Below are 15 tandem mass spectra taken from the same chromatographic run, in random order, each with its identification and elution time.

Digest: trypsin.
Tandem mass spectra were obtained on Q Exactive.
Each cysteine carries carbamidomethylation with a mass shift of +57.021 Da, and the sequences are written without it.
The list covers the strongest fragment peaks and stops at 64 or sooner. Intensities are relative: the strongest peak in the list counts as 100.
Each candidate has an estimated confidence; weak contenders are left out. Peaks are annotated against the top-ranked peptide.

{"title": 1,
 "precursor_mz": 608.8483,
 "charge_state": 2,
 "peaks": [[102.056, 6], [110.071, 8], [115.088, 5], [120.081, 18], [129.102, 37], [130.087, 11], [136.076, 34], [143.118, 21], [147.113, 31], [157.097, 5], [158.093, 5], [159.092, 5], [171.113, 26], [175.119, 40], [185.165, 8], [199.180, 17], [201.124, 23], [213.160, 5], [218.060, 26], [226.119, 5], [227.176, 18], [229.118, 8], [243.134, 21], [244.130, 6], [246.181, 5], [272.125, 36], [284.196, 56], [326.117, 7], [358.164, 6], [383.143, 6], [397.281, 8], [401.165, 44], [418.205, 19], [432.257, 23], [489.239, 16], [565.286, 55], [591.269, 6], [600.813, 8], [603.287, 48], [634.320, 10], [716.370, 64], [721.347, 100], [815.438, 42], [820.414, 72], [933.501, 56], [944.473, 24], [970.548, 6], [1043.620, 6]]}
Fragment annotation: {"y1+": 175.119, "y4+": 432.257, "y6+": 634.320, "y7+": 721.347, "y8+": 820.414, "y9+": 933.501, "b2+": 171.113, "b3+": 284.196, "b4+": 397.281, "y1-NH3+": 158.093, "a2+": 143.118}
Candidate sequences:
1) GLILVSSDVSAR | almost certain, 99%
RT (min): 97.5

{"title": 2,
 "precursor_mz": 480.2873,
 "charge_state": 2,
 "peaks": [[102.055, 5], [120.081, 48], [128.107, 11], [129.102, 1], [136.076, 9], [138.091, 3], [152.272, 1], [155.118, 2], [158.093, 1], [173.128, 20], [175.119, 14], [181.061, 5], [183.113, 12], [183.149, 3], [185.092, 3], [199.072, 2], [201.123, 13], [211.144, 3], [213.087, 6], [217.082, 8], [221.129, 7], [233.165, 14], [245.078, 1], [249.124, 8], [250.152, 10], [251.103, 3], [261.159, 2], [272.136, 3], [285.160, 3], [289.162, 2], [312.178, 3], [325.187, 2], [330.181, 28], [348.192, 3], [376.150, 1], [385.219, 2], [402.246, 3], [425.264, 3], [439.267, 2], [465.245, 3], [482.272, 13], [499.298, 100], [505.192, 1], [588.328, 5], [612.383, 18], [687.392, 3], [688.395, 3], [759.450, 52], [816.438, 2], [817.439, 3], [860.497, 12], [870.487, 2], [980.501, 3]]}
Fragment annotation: {"y1+": 175.119, "y2+": 289.162, "y3+": 402.246, "y4+": 499.298, "y4++": 250.152, "y5+": 612.383, "y6+": 759.450, "y7+": 860.497, "b2+": 201.123, "b3+": 348.192, "y1-NH3+": 158.093, "y2-NH3+": 272.136, "y3-NH3+": 385.219, "y4-NH3+": 482.272, "b2-H2O+": 183.113, "b3-H2O+": 330.181, "a2+": 173.128, "IP-CO internal": 183.149, "IP internal": 211.144, "TF-CO internal": 221.129, "FI-CO internal": 233.165, "TF internal": 249.124, "FI internal": 261.159, "PLN internal": 325.187, "imm F": 120.081}
Candidate sequences:
1) VTFIPLNR | highly likely, 95%
Another precursor seems to contribute: DEPDYEVYLHR (3+), giving b2+ 245.078, y2+ 312.178, y3+ 425.264, y4+ 588.328, y5+ 687.392, y6+ 816.438
RT (min): 97.5

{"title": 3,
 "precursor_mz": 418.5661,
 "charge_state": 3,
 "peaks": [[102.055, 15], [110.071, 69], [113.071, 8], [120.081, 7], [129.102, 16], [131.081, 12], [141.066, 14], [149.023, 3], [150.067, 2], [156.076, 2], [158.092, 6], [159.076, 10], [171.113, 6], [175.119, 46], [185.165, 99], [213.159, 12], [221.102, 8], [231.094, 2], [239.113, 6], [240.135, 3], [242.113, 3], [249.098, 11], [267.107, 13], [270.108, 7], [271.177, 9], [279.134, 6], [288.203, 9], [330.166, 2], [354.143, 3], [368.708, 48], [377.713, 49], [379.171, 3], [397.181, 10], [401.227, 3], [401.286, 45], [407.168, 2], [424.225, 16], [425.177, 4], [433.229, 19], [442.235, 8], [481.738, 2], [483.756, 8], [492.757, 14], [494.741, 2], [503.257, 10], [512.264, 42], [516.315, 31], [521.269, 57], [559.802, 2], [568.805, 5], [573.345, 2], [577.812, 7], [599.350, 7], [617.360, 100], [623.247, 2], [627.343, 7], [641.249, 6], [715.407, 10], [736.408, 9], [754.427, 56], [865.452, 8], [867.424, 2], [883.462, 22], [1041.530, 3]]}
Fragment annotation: {"y1+": 175.119, "y2+": 288.203, "y3+": 401.286, "y4+": 516.315, "y5+": 617.360, "y6+": 754.427, "y6++": 377.713, "y7+": 883.462, "y7++": 442.235, "y8++": 492.757, "y9+": 1041.530, "y9++": 521.269, "y10++": 577.812, "b2+": 213.159, "y1-NH3+": 158.092, "y2-NH3+": 271.177, "y5-H2O+": 599.350, "y6-H2O+": 736.408, "y6-H2O++": 368.708, "y7-H2O+": 865.452, "y7-H2O++": 433.229, "y9-H2O++": 512.264, "y10-H2O++": 568.805, "a2+": 185.165, "prec++": 627.343, "GT-CO internal": 131.081, "GT-H2O internal": 141.066, "GT internal": 159.076, "IG internal": 171.113, "HT-H2O internal": 221.102, "HT internal": 239.113, "EH-H2O internal": 249.098, "EH internal": 267.107, "TDI internal": 330.166, "HTD internal": 354.143, "GTEH internal": 425.177, "imm E": 102.055, "imm H": 110.071}
Candidate sequences:
1) VIGTEHTDILR | almost certain, 99%
RT (min): 54.8

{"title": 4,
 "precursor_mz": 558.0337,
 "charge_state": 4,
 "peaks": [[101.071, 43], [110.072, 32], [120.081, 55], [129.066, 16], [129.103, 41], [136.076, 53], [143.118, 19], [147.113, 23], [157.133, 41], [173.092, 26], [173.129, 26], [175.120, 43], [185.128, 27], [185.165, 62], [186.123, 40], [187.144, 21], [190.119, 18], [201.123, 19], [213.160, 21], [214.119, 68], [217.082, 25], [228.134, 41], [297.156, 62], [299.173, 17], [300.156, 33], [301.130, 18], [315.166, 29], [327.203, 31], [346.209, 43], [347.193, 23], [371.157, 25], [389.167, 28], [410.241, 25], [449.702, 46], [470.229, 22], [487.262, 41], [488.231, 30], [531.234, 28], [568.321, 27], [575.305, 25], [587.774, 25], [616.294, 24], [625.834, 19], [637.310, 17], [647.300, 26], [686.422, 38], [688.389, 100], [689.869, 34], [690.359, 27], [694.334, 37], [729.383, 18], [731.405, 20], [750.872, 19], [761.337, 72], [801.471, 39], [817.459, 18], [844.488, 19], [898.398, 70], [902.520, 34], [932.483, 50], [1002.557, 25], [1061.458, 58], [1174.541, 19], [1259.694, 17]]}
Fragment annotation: {"y1+": 175.120, "y4+": 487.262, "y5+": 647.300, "y6+": 761.337, "y7+": 898.398, "y7++": 449.702, "y8+": 1061.458, "y8++": 531.234, "y9+": 1174.541, "y9++": 587.774, "y10++": 637.310, "y11++": 694.334, "y12++": 750.872, "b2+": 217.082, "b4+": 389.167, "b5+": 488.231, "b6+": 616.294, "b7+": 729.383, "b4-H2O+": 371.157, "b5-H2O+": 470.229, "AVQ internal": 299.173, "LNV internal": 327.203, "imm Q": 101.071, "imm H": 110.072, "imm Y": 136.076}
Candidate sequences:
1) TDTAVQILNVLYHNCPSQR | almost certain, 99%
RT (min): 162.7

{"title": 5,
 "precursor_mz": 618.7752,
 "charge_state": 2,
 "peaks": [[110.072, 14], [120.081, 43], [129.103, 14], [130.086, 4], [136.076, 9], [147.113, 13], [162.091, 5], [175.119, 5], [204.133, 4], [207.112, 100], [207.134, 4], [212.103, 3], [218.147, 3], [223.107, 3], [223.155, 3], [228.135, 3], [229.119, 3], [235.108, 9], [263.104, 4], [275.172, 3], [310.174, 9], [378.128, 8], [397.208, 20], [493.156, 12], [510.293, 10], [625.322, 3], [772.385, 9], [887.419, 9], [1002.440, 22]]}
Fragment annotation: {"y1+": 147.113, "y2+": 310.174, "y3+": 397.208, "y4+": 510.293, "y5+": 625.322, "y6+": 772.385, "y7+": 887.419, "y8+": 1002.440, "b2+": 235.108, "y1-H2O+": 129.103, "y1-NH3+": 130.086, "a2+": 207.112, "DI internal": 229.119, "FD internal": 263.104, "FDD internal": 378.128, "DDFD internal": 493.156, "imm F": 120.081, "imm Y": 136.076}
Candidate sequences:
1) SFDDFDISYK | almost certain, 99%
RT (min): 119.7

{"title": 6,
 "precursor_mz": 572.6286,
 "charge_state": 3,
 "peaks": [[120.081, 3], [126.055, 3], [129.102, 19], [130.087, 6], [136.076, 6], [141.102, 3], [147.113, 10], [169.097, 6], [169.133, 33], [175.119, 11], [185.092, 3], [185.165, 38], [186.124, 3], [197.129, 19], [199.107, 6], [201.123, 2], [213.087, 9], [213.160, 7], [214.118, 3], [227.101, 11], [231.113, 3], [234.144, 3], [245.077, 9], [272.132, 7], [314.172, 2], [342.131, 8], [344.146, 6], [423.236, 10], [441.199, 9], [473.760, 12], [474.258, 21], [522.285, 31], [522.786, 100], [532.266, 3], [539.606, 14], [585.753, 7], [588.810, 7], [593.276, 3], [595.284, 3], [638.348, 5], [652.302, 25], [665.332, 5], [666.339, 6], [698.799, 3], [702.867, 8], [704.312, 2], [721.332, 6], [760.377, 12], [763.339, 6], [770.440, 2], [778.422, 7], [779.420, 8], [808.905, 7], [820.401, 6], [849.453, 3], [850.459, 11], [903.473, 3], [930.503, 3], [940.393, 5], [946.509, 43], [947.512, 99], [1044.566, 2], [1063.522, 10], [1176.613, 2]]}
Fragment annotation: {"y1+": 147.113, "y2+": 234.144, "y5+": 593.276, "y6+": 721.332, "y7+": 820.401, "y9+": 1063.522, "y9++": 532.266, "y10+": 1176.613, "y10++": 588.810, "y11++": 638.348, "y12++": 702.867, "y13++": 760.377, "y14++": 808.905, "y14+++": 539.606, "b2+": 197.129, "b4+": 441.199, "y1-H2O+": 129.102, "y1-NH3+": 130.087, "y6-NH3+": 704.312, "y8-H2O+": 930.503, "a2+": 169.133, "PDE internal": 342.131, "DEV internal": 344.146}
Candidate sequences:
1) VPDEVIDKVQEETSK | almost certain, 99%
Another precursor seems to contribute: VPPALNQFTR (2+), giving y1+ 175.119, y3+ 423.236, y5+ 665.332, y6+ 778.422, y7+ 849.453, y8+ 946.509
RT (min): 86.0

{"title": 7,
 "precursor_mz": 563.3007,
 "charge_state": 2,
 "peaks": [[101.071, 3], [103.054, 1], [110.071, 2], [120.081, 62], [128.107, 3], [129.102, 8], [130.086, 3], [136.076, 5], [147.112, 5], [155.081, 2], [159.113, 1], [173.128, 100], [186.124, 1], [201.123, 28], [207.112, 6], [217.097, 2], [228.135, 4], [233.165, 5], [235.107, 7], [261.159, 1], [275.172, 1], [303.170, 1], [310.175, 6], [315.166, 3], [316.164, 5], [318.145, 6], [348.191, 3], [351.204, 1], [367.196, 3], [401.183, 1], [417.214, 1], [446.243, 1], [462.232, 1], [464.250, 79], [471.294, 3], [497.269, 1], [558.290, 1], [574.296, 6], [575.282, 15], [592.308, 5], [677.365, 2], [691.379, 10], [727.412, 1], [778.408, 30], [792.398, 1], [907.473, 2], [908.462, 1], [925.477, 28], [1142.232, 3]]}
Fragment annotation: {"y1+": 147.112, "y2+": 310.175, "y3+": 367.196, "y4+": 464.250, "y5+": 592.308, "y6+": 691.379, "y7+": 778.408, "y8+": 925.477, "b2+": 201.123, "b3+": 348.191, "y1-H2O+": 129.102, "y1-NH3+": 130.086, "y4-H2O+": 446.243, "y5-NH3+": 575.282, "y8-H2O+": 907.473, "b4-H2O+": 417.214, "a2+": 173.128, "PG internal": 155.081, "FS-CO internal": 207.112, "FS-H2O internal": 217.097, "VQ internal": 228.135, "LF-CO internal": 233.165, "FS internal": 235.107, "LF internal": 261.159, "SVQ internal": 315.166, "PGY internal": 318.145, "FSVQ internal": 462.232, "imm Q": 101.071, "imm F": 120.081, "imm Y": 136.076}
Candidate sequences:
1) SLFSVQPGYK | almost certain, 99%
RT (min): 96.5

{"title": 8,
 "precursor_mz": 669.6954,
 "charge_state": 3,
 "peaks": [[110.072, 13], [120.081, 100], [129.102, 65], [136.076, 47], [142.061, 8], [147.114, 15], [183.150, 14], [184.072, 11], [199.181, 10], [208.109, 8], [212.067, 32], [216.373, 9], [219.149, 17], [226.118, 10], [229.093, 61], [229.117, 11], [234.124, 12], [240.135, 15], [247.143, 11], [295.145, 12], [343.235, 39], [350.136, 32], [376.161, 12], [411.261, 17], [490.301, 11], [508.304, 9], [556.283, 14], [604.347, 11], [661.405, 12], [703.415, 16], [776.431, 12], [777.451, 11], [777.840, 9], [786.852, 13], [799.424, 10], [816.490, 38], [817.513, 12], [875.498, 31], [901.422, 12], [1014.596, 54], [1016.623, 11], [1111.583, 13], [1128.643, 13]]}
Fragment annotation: {"y1+": 147.114, "y3+": 343.235, "y4+": 490.301, "y5+": 604.347, "y6+": 703.415, "y7+": 816.490, "y9+": 1014.596, "y10+": 1128.643, "b2+": 229.093, "b3+": 376.161, "y1-H2O+": 129.102, "b2-NH3+": 212.067, "FV-CO internal": 219.149, "VE internal": 229.117, "FV internal": 247.143, "FF internal": 295.145, "PTLV internal": 411.261, "imm F": 120.081}
Candidate sequences:
1) NNFFVEKNPTLVNFPVK | almost certain, 99%
RT (min): 142.3

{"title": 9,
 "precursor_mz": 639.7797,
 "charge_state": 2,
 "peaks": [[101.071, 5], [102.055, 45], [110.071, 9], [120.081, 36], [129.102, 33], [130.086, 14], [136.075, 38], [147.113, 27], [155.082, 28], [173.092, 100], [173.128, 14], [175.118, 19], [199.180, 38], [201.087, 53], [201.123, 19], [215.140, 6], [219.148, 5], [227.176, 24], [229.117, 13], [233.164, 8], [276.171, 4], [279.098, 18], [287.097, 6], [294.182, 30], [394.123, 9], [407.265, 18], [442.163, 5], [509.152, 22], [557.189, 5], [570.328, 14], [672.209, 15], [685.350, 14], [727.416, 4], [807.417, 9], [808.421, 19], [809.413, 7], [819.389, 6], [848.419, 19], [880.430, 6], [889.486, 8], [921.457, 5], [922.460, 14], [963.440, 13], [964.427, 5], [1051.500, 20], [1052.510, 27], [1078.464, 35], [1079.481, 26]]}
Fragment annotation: {"y1+": 147.113, "y2+": 294.182, "y3+": 407.265, "y4+": 570.328, "y5+": 685.350, "y6+": 848.419, "y7+": 963.440, "y8+": 1078.464, "b2+": 201.087, "y1-H2O+": 129.102, "y1-NH3+": 130.086, "y2-H2O+": 276.171, "a2+": 173.092, "DY internal": 279.098, "DDY internal": 394.123, "YDY internal": 442.163, "DDYD internal": 509.152, "DYDY internal": 557.189, "imm E": 102.055, "imm F": 120.081, "imm Y": 136.075}
Candidate sequences:
1) AEDDYDYLFK | almost certain, 99%
RT (min): 117.9

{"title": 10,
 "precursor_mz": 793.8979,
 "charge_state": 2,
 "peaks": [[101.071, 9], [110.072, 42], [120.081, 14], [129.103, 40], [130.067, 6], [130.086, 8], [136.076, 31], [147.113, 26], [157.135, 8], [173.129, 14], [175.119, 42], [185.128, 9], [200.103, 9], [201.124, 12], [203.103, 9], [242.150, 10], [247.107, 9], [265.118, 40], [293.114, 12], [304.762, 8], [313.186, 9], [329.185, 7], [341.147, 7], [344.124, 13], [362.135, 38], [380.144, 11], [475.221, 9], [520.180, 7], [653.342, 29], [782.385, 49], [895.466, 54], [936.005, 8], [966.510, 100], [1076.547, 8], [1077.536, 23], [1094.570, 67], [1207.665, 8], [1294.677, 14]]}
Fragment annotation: {"y1+": 175.119, "y5+": 653.342, "y6+": 782.385, "y7+": 895.466, "y8+": 966.510, "y9+": 1094.570, "y10+": 1207.665, "y11+": 1294.677, "b2+": 293.114, "b3+": 380.144, "y9-H2O+": 1076.547, "y9-NH3+": 1077.536, "b3-H2O+": 362.135, "b4-H2O+": 475.221, "a2+": 265.118, "AL-CO internal": 157.135, "SL-CO internal": 173.129, "AL internal": 185.128, "QA internal": 200.103, "SL internal": 201.124, "LQ internal": 242.150, "LQA internal": 313.186, "imm Q": 101.071, "imm F": 120.081, "imm Y": 136.076}
Candidate sequences:
1) EYSLQALESFMLR | almost certain, 99%
RT (min): 204.4

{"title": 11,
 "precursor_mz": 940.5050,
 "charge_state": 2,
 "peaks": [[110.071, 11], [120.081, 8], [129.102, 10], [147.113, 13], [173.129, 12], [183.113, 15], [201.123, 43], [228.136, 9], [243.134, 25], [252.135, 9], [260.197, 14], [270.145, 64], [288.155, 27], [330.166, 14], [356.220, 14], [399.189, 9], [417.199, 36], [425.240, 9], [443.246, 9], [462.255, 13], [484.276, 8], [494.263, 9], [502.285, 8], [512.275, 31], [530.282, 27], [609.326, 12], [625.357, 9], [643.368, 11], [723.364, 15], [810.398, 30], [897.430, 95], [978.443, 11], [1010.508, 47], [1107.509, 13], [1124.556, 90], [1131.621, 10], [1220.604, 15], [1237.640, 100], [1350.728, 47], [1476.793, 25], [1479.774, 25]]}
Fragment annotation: {"y1+": 147.113, "y2+": 260.197, "y4+": 462.255, "y5+": 609.326, "y6+": 723.364, "y7+": 810.398, "y8+": 897.430, "y9+": 1010.508, "y10+": 1124.556, "y11+": 1237.640, "y12+": 1350.728, "y13+": 1479.774, "b2+": 201.123, "b3+": 288.155, "b5+": 530.282, "b6+": 643.368, "y1-H2O+": 129.102, "y11-NH3+": 1220.604, "b2-H2O+": 183.113, "b3-H2O+": 270.145, "b5-H2O+": 512.275, "b6-H2O+": 625.357, "a2+": 173.129, "a5+": 502.285, "LN internal": 228.136, "LE internal": 243.134, "SLE internal": 330.166, "LEI internal": 356.220, "SSLE internal": 417.199, "SLEI internal": 443.246, "imm F": 120.081}
Candidate sequences:
1) LSSLEILNLSSNFSDLK | almost certain, 99%
RT (min): 189.1

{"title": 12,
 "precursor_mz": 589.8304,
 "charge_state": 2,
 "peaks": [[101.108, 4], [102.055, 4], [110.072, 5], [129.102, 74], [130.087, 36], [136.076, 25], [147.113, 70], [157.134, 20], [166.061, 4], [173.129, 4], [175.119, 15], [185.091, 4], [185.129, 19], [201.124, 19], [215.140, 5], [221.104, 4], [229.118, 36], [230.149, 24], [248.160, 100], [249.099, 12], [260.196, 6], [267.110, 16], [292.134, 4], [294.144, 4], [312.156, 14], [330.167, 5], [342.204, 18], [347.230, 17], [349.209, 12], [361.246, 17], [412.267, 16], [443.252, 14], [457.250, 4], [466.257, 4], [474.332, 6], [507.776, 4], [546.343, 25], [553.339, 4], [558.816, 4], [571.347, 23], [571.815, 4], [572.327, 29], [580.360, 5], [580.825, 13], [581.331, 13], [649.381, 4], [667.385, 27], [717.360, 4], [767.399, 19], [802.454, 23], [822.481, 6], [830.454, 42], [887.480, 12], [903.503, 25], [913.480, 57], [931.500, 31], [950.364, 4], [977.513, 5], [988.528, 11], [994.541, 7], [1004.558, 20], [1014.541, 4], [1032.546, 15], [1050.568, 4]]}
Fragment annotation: {"y1+": 147.113, "y2+": 248.160, "y3+": 349.209, "y7+": 767.399, "y9+": 994.541, "b2+": 185.129, "b4+": 412.267, "b6+": 580.360, "b7+": 667.385, "b8+": 830.454, "b9+": 931.500, "b9++": 466.257, "b10+": 1032.546, "y1-H2O+": 129.102, "y1-NH3+": 130.087, "y2-H2O+": 230.149, "y9-NH3+": 977.513, "b7-H2O+": 649.381, "b9-H2O+": 913.480, "b9-H2O++": 457.250, "b10-H2O+": 1014.541, "b10-H2O++": 507.776, "a2+": 157.134, "a8+": 802.454, "a9+": 903.503, "a10+": 1004.558, "prec-H2O++": 580.825, "imm K": 101.108, "imm Y": 136.076, "prec-H2O++ 13C": 581.331}
Candidate sequences:
1) ALARPASYTTK | almost certain, 99%
RT (min): 35.4

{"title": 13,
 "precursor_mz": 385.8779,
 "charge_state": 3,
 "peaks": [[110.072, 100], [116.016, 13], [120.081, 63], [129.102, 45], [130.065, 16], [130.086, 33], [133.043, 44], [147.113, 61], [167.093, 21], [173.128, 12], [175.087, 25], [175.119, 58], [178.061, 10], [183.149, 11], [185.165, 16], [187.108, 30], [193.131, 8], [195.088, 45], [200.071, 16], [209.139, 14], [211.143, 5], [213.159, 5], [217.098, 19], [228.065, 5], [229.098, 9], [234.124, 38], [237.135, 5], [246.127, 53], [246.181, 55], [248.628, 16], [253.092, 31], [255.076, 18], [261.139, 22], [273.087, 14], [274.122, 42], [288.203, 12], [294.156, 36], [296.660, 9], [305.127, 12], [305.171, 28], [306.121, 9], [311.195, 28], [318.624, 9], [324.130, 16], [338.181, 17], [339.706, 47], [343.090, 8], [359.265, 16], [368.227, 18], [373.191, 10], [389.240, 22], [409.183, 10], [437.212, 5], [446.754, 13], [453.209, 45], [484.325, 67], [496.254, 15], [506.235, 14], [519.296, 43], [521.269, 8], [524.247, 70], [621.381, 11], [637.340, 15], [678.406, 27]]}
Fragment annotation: {"y1+": 147.113, "y2+": 246.181, "y3+": 359.265, "y4+": 519.296, "b3+": 338.181, "b4+": 453.209, "b5+": 524.247, "y1-H2O+": 129.102, "y1-NH3+": 130.086, "b5-H2O+": 506.235, "b9-H2O++": 496.254, "a2+": 173.128, "HDA internal": 324.130, "CIV internal": 373.191, "LHDA internal": 437.212, "imm H": 110.072, "imm C(cam)": 133.043}
Candidate sequences:
1) SLHDALCIVK | almost certain, 99%
RT (min): 80.1

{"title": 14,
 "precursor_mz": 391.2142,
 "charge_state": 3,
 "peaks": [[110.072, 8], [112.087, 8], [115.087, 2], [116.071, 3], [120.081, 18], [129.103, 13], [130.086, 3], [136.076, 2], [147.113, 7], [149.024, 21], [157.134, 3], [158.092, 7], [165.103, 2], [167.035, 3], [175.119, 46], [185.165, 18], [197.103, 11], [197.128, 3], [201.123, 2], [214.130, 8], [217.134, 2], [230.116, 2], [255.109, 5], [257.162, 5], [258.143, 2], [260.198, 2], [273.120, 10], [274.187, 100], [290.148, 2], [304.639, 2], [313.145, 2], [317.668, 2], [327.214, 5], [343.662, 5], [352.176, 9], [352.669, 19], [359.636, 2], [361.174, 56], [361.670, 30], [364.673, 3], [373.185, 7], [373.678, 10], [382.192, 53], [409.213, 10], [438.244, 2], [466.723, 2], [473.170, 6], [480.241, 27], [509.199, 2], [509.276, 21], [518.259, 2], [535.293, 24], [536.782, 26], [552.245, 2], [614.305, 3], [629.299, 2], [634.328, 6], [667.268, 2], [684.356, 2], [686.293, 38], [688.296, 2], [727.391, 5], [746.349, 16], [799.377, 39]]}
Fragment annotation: {"y1+": 175.119, "y2+": 274.187, "y4+": 518.259, "y6+": 746.349, "y6++": 373.678, "y8++": 480.241, "y9++": 536.782, "y1-NH3+": 158.092, "y2-NH3+": 257.162, "y6-H2O++": 364.673, "a2+": 185.165, "LGR internal": 327.214, "PMED internal": 473.170, "imm R-NH3": 112.087}
Candidate sequences:
1) VLGRPMEDVR | almost certain, 99%
RT (min): 48.5

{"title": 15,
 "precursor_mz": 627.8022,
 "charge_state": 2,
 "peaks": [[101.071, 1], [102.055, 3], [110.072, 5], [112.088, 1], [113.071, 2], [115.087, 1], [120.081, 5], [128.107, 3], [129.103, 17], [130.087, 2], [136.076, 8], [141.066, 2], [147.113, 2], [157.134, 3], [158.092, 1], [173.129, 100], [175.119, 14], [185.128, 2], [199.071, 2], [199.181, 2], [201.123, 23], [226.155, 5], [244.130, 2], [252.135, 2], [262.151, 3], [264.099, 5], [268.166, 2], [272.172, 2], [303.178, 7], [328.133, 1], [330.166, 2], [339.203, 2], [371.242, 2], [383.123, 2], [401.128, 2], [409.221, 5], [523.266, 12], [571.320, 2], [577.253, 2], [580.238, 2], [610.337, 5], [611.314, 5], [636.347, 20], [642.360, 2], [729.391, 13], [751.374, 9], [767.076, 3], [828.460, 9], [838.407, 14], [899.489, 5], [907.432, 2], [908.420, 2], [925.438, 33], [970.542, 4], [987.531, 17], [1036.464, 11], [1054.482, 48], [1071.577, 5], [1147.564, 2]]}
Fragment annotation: {"y1+": 175.119, "y2+": 262.151, "y3+": 409.221, "y4+": 523.266, "y5+": 636.347, "y6+": 751.374, "y7+": 838.407, "y8+": 925.438, "y9+": 1054.482, "b2+": 201.123, "b3+": 330.166, "y1-NH3+": 158.092, "y8-H2O+": 907.432, "y8-NH3+": 908.420, "y9-H2O+": 1036.464, "a2+": 173.129, "imm E": 102.055, "imm R-NH3": 112.088, "imm F": 120.081}
Candidate sequences:
1) SIESSDLNFSR | highly likely, 90%
2) SLESSDLNFSR | less likely, 10%
The I/L forms fit the peaks equally well.
RT (min): 80.3